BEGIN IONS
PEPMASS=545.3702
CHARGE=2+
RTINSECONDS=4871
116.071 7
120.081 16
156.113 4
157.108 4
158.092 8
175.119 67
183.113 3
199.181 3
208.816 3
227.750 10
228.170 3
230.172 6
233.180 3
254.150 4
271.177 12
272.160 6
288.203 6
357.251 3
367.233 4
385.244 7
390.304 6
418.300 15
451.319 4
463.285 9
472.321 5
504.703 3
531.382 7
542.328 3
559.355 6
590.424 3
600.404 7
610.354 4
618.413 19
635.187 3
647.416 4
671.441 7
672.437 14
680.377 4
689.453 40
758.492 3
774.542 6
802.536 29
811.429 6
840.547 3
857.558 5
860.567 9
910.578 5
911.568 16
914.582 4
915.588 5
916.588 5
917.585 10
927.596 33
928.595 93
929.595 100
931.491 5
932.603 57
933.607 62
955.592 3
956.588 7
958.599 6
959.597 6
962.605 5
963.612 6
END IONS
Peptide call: (+304.21)-LLSALIR (55%); else (+304.21)-LLSAILR (30%); else (+304.21)-ILSAILR (5%); else (+304.21)-IISAILR (5%)
Leucine and isoleucine cannot be told apart here.
Assigned peaks, taking the likeliest candidate:
m/z 175.119: y1
m/z 689.453: b4
m/z 802.536: b5
m/z 618.413: b3
m/z 418.300: b1
m/z 672.437: y6
m/z 271.177: y2-NH3
m/z 158.092: y1-NH3
m/z 600.404: b3-H2O
m/z 385.244: int. LSAL
m/z 671.441: b4-H2O
m/z 531.382: b2
m/z 559.355: y5
m/z 774.542: a5
m/z 288.203: y2
m/z 390.304: a1
m/z 272.160: int. LSA
m/z 472.321: y4
m/z 254.150: int. LSA-H2O
m/z 157.108: y1-H2O
m/z 590.424: a3
m/z 542.328: y5-NH3

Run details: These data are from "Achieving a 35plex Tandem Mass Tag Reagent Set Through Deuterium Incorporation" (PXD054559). Source species: Homo sapiens. Digestion was done with trypsin. Ion dissociation was performed by HCD.